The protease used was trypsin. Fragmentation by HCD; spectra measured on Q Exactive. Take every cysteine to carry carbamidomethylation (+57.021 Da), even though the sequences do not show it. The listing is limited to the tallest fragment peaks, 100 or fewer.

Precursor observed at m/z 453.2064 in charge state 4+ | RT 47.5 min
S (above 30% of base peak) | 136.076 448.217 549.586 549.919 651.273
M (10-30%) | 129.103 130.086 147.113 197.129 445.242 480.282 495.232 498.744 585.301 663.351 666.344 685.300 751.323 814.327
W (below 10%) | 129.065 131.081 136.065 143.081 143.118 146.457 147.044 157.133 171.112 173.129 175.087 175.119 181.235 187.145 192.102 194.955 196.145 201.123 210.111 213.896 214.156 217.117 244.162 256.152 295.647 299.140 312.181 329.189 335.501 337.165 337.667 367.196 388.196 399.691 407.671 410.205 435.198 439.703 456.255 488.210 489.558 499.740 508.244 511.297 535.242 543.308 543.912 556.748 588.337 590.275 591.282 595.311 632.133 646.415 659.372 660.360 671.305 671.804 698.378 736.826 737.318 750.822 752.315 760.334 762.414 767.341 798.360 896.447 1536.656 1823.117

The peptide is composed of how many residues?
Residue count: 14.

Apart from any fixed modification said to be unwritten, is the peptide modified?
None.

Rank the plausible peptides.
- YYRDTDTPGRCFMK (0.99)

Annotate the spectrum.
y1 147.113, y6++ 399.691, y7++ 448.217, y8++ 498.744, y12+++ 495.232, y13+++ 549.586, b6 814.327, b6++ 407.671, y1-H2O 129.103, y1-NH3 130.086, y7-NH3++ 439.703, a2 299.140, int. YRD 435.198, int. RDTD 488.210, imm. Y 136.076, y13+++ iso1 549.919